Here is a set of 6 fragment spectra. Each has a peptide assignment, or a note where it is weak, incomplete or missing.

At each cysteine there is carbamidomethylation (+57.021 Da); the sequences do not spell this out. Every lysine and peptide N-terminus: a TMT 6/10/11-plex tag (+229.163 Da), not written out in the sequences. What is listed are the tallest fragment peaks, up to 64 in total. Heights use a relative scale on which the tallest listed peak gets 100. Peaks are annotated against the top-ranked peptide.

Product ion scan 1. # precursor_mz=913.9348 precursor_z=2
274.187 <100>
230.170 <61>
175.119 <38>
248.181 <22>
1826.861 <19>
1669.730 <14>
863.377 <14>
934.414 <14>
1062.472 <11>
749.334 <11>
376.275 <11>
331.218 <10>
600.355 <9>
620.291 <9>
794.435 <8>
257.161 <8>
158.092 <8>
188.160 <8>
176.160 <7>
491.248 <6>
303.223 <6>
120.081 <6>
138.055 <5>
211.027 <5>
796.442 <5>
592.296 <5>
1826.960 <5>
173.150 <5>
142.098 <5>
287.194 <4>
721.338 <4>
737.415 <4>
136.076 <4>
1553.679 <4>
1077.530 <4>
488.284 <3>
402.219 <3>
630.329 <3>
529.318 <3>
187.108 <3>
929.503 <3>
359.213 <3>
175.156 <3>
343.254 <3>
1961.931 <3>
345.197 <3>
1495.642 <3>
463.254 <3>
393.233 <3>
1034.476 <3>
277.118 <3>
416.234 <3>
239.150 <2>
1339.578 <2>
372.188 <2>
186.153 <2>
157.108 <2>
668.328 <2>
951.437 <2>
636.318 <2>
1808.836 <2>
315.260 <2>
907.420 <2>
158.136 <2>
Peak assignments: 175.119 y1 +R | 274.187 y2 +V | 488.284 y4 +VD | 1077.530 y9 | 1495.642 y12 +CEE | 331.218 b1 +T | 491.248 b2 +C | 620.291 b3 +E | 749.334 b4 +E | 863.377 b5 +N | 934.414 b6 +A | 1062.472 b7 +Q | 157.108 y1-H2O | 158.092 y1-NH3 | 257.161 y2-NH3 | 372.188 y3-NH3 | 303.223 a1 | 463.254 a2 | 592.296 a3 | 721.338 a4 | 1034.476 a7 | 277.118 internal-FE | 120.081 imm F | 230.170 tag ion
Suggested sequence: TCEENAQFEVDVR selected as M+1
How sure: 0.99
Measured neutral mass: 1825.855 Da (M+1 peak)

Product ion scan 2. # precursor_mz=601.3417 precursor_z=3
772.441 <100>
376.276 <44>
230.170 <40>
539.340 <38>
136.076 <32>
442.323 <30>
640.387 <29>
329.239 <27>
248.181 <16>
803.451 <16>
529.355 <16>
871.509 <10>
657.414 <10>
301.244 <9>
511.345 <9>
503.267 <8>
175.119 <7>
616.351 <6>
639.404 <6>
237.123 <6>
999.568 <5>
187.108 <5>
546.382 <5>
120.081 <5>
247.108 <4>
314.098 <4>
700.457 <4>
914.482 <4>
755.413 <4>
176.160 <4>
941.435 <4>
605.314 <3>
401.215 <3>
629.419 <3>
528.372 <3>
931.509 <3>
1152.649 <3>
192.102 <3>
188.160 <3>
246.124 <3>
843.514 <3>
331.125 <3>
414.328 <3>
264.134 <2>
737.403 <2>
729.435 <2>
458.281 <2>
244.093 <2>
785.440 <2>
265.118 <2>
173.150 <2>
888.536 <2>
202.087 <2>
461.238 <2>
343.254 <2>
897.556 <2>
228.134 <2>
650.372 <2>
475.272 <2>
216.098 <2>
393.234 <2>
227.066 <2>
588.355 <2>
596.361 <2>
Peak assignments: 376.276 y1 +K | 539.340 y2 +Y | 640.387 y3 +T | 803.451 y4 +Y | 931.509 y5 +Q | 329.239 b1 +V | 442.323 b2 +L | 529.355 b3 +S | 657.414 b4 +Q | 772.441 b5 +N(+0.98) | 871.509 b6 +V | 999.568 b7 +Q | 785.440 y4-H2O | 914.482 y5-NH3 | 511.345 b3-H2O | 639.404 b4-H2O | 755.413 b5-NH3 | 301.244 a1 | 414.328 a2 | 629.419 a4 | 843.514 a6 | 216.098 internal-SQ | 228.134 internal-VQ | 237.123 internal-YT-CO | 244.093 internal-QN(+0.98) | 247.108 internal-YT-H2O | 265.118 internal-YT | 331.125 internal-SQN(+0.98) | 136.076 imm Y | 230.170 tag ion
Suggested sequence: VLSQN(+0.98)VQYTYK
How sure: 0.99
Measured neutral mass: 1801.003 Da

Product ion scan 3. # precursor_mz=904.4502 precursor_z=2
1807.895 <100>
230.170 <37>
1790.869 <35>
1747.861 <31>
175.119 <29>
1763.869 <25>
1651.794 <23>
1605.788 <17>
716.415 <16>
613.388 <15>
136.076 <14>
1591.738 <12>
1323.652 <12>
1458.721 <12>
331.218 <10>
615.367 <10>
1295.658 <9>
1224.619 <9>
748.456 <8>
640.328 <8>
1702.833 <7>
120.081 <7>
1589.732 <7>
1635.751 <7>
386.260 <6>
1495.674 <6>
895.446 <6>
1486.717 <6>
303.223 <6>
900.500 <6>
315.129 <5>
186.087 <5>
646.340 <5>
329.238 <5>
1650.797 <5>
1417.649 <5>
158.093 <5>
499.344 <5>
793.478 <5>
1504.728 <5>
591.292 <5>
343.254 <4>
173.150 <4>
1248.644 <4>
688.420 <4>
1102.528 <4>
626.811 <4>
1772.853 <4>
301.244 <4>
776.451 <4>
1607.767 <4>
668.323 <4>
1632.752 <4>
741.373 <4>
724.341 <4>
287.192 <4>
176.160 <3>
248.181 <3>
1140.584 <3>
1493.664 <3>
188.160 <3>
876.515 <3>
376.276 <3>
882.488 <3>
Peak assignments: 175.119 y1 +R | 741.373 y6 | 1140.584 y10 | 331.218 b1 +T | 668.323 b3 +WE(+21.98) | 1323.652 b10 | 1486.717 b11 +Y | 158.093 y1-NH3 | 724.341 y6-NH3 | 303.223 a1 | 640.328 a3 | 1295.658 a10 | 1458.721 a11 | 895.446 precursor-H2O²⁺ | 1807.895 precursor | 120.081 imm F | 136.076 imm Y | 230.170 tag ion
Suggested sequence: TWETAINNAAYFR with a sodium ion in place of a proton (+21.982 Da) (unlocalised)
How sure: 0.75
Measured neutral mass: 1806.886 Da

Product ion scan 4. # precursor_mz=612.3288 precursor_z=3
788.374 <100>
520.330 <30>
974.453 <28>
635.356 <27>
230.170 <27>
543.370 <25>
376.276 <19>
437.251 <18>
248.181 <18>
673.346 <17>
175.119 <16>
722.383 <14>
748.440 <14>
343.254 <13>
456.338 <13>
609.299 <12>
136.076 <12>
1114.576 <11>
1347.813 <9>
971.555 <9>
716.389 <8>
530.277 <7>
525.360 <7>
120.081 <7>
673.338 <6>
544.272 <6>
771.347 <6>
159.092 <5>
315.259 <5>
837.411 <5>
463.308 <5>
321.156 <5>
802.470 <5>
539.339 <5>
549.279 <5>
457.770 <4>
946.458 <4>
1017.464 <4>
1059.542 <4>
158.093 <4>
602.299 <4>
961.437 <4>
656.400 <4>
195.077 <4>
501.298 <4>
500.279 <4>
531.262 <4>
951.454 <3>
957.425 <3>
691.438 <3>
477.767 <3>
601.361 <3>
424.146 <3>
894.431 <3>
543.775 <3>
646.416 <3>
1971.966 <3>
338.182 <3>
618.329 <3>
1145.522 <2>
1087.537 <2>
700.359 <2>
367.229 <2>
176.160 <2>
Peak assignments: 376.276 y1 +K | 463.308 y2 +S | 520.330 y3 +G | 635.356 y4 +N(+0.98) | 748.440 y5 +L | 501.298 b2 +RD | 673.346 b4 +GD | 788.374 b5 +D | 974.453 b6 +W | 1087.537 b7 +I | 544.272 b7²⁺ | 618.329 y4-NH3 | 771.347 b5-NH3 | 957.425 b6-NH3 | 946.458 a6 | 1059.542 a7 | 159.092 imm W | 230.170 tag ion
Suggested sequence: RDGDDWILN(+0.98)GSK
How sure: 0.99
Measured neutral mass: 1833.965 Da

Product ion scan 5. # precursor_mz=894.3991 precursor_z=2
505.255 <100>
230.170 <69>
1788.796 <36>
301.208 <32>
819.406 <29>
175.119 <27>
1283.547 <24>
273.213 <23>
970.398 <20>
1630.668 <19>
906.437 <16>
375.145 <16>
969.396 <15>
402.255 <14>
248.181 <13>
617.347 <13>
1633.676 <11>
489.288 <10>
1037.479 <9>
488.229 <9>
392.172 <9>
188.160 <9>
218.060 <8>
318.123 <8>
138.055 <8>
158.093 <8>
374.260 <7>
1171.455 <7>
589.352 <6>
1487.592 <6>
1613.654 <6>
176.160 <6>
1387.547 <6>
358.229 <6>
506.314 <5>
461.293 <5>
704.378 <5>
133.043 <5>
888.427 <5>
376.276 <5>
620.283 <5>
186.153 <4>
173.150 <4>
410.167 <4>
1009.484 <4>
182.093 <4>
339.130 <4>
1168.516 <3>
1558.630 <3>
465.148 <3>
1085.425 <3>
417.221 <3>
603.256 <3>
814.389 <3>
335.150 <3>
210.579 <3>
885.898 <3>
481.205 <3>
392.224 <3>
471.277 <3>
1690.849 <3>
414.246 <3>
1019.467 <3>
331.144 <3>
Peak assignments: 175.119 y1 +R | 335.150 y2 +C | 392.172 y3 +G | 505.255 y4 +I | 620.283 y5 +D | 969.396 y8 +SMM | 1171.455 y10 +SD | 158.093 y1-NH3 | 318.123 y2-NH3 | 375.145 y3-NH3 | 488.229 y4-NH3 | 603.256 y5-NH3 | 331.144 internal-IGC | 465.148 internal-DSMM | 133.043 imm C(cam) | 230.170 tag ion | 970.398 y8 M+1
Suggested sequence: EGAQSDSMMDIGCR selected as M+2
How sure: 0.99
Measured neutral mass: 1786.784 Da (M+2 peak)

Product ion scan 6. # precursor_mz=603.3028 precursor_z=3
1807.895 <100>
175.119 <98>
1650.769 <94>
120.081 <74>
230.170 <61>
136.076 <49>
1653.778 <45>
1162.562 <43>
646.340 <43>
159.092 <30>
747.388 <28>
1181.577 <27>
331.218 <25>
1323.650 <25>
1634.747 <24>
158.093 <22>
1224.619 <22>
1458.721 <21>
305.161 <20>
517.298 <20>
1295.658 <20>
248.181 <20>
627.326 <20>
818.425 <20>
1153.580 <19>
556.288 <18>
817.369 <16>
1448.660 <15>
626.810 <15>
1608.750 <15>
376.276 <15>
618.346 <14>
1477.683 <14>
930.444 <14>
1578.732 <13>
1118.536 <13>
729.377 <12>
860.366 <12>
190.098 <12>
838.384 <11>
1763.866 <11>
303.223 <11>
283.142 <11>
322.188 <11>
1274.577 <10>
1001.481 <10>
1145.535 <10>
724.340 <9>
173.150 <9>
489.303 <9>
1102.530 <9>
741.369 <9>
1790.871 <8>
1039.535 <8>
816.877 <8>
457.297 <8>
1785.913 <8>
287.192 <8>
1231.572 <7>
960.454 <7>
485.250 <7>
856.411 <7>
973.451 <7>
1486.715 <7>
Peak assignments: none
Suggested sequence: not identified
Measured neutral mass: 1806.887 Da

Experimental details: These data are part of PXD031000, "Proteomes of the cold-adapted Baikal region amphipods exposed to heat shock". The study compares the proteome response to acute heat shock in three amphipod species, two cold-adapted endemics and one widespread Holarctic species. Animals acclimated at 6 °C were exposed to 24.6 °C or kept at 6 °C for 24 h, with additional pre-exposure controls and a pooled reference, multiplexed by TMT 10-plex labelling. Sample conditions: organism: Eulimnogammarus cyaneus; material: whole body; mixed conditions: heat shock (24.6 °C, 24 h), control 6 °C before and after exposition, pooled reference. Proteins were subjected to digestion with trypsin. Instrument: Q Exactive. The software merged each recognised isotope cluster into one peak at charge 1.